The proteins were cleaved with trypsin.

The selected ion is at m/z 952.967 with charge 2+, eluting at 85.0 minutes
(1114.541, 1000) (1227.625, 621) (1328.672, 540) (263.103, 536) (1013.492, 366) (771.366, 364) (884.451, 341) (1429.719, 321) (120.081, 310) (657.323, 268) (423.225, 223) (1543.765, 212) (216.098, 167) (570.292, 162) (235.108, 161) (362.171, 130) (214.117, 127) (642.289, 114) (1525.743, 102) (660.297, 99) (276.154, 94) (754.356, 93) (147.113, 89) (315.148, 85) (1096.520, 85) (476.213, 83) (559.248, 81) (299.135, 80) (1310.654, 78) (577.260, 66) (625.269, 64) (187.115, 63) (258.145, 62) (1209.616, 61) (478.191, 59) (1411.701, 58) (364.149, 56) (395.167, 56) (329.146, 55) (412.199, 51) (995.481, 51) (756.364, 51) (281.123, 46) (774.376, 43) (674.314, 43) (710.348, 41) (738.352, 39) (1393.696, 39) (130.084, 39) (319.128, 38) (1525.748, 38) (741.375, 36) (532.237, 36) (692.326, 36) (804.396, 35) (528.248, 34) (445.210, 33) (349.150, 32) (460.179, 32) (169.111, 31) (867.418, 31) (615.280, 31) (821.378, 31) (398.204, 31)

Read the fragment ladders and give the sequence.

Converting the precursor at m/z 952.967 (2+) to neutral mass gives 1903.919 Da.

y series, read from the C-terminus, beginning at water plus a proton (19.018):
y1 147.113: +128.095 = K
y2 276.154: +129.041 = E
y3 423.225: +147.071 = F
y4 570.292: +147.067 = F
y5 657.323: +87.031 = S
y6 771.366: +114.043 = N
y7 884.451: +113.085 = L/I
y8 1013.492: +129.041 = E
y9 1114.541: +101.049 = T
y10 1227.625: +113.084 = L/I
y11 1328.672: +101.047 = T
y12 1429.719: +101.047 = T
y13 1543.765: +114.046 = N
Between the last y ion and the whole peptide (MH+): 361.16 = a gap of unknown composition

Reading the b ions from the N-terminus, with a proton (1.007) as the start:
b2 263.103: +262.096 = a gap (could be D + F, or M + M, in either order)
b3 362.171: +99.068 = V
b4 476.213: +114.042 = N
b5 577.260: +101.047 = T

So far the sequence reads (262.096 Da)VNTTLTELNSFFEK, with masses in place of the unread parts. L stands for leucine or isoleucine, which have the same mass.

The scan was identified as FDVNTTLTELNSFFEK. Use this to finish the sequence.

262.096 = FD (calculated 262.095)
The whole peptide comes to 1903.920 Da, against 1903.919 measured.

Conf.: 99%
Annotated peaks:
m/z 1114.541: y9
m/z 1227.625: y10
m/z 1328.672: y11
m/z 263.103: b2
m/z 1013.492: y8
m/z 771.366: y6
m/z 884.451: y7
m/z 1429.719: y12
m/z 120.081: immonium F
m/z 657.323: y5
m/z 423.225: y3
m/z 1543.765: y13
m/z 216.098: internal NT
m/z 570.292: y4
m/z 235.108: a2
m/z 362.171: b3
m/z 214.117: internal VN
m/z 660.297: b6-H2O
m/z 276.154: y2
m/z 147.113: y1
m/z 476.213: b4
m/z 559.248: b5-H2O
m/z 1310.654: y11-H2O
m/z 577.260: b5
m/z 258.145: y2-H2O
m/z 1209.616: y10-H2O
m/z 1411.701: y12-H2O
m/z 329.146: internal DVN
m/z 995.481: y8-H2O
m/z 130.084: y1-NH3
m/z 1525.748: y13-H2O
m/z 349.150: internal NSF
m/z 867.418: y7-NH3